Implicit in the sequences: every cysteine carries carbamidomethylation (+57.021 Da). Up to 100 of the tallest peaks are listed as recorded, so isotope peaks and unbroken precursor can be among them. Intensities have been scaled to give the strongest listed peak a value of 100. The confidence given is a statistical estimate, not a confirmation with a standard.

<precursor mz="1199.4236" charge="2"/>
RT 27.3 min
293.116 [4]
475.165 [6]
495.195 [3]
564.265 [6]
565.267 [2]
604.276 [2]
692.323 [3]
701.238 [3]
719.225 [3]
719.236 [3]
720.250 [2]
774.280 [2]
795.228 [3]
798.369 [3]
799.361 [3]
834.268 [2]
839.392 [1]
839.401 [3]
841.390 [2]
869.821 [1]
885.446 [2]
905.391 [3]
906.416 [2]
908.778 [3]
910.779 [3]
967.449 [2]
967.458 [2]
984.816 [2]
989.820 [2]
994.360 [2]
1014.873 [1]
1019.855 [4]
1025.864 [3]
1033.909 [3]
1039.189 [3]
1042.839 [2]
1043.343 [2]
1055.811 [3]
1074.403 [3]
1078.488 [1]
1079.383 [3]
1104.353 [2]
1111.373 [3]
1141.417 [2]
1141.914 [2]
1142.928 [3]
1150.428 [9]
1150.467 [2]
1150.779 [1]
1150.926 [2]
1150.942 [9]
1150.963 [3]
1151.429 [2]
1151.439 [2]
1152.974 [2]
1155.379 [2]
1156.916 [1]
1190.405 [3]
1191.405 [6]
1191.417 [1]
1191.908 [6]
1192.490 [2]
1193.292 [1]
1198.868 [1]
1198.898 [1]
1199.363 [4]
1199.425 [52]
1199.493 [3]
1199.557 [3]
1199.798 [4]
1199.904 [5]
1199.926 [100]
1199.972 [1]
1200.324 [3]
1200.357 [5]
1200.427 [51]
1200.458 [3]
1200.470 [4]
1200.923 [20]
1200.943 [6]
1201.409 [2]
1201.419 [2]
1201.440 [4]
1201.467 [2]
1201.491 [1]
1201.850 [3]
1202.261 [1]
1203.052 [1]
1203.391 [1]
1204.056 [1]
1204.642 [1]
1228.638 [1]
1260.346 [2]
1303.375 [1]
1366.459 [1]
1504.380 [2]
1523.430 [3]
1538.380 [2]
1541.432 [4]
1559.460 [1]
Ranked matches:
* VVDYSQFQES(ph)DDADEDY(ph)GR (very likely, 90%)
PTMs: phosphorylation on S10 and phosphorylation on Y17
Elemental formula: C94H134N24O46P2
Matched intensity: 23%
Cleavages seen: 8 of 18
What each peak is:
m/z 475.17: y3
m/z 564.27: b5
m/z 565.27: b5 13C
m/z 692.32: b6
m/z 719.24: y5
m/z 834.27: y6
m/z 839.39: b7
m/z 908.78: y14-H2O^2+
m/z 967.45: b8
m/z 1042.84: y16^2+
m/z 1043.34: y16^2+ 13C
m/z 1078.49: b9-H2O
m/z 1150.43: p-H3PO4^2+
m/z 1150.93: p-H3PO4^2+ 13C
m/z 1151.43: p-H3PO4^2+ 13C2
m/z 1190.41: p-H2O^2+
m/z 1199.43: p^2+
m/z 1541.43: y12-H2O
m/z 1559.46: y12

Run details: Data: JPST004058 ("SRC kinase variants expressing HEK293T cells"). The sample derives from Homo sapiens. Sample conditions: strain: HEK293T; material: cell lysate; extract: TiO2 phosphopeptide enrichment. Digested with trypsin.